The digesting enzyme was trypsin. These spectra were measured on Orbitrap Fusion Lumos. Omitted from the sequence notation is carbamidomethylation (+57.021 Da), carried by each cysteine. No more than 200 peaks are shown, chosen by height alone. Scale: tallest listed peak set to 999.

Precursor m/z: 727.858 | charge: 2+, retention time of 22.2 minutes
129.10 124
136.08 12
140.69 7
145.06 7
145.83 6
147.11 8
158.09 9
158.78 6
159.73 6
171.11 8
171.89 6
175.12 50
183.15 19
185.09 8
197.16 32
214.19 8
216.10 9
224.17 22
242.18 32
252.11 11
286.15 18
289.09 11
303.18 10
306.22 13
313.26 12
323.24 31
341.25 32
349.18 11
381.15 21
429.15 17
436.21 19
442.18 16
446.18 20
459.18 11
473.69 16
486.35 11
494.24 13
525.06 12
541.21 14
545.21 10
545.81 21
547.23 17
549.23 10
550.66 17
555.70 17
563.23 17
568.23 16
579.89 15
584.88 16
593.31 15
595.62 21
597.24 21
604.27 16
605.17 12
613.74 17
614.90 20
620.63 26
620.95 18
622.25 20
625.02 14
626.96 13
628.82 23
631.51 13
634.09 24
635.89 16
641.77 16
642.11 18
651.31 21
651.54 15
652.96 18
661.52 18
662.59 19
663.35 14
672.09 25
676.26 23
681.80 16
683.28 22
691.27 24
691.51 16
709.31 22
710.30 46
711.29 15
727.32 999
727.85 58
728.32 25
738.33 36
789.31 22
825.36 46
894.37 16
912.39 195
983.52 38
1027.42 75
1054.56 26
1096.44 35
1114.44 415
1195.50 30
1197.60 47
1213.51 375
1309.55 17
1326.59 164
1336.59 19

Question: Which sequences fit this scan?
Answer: KLVSDSSSSQSSSR (almost certain, 99%)

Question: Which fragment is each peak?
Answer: y11 at 1114.44; y12 at 1213.51; y9 at 912.39; y13 at 1326.59; y10 at 1027.42; parent 2+ at 727.85; y1 at 175.12; y8 at 825.36; y7 at 738.33; y11-H2O at 1096.44; b2 at 242.18; b3 at 341.25; b3-H2O at 323.24; y12-H2O at 1195.50; b2-H2O at 224.17; y6 at 651.31; y4 at 436.21; y13-NH3 at 1309.55; y9-H2O at 894.37; a3 at 313.26; y3 at 349.18; y11-NH3 2+ at 549.23; y1-NH3 at 158.09; a2 at 214.19

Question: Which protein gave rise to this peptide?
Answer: Uncharacterized protein (g.34408, A0A1B6EMC8, Cuerna arida), residues 450 to 463 (not unique: other genes encoding it, 1).

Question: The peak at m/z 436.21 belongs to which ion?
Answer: Identity of m/z 436.21: y4 - the last 4 residues (SSSR), charge 1+.

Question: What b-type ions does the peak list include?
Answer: b2 and b3.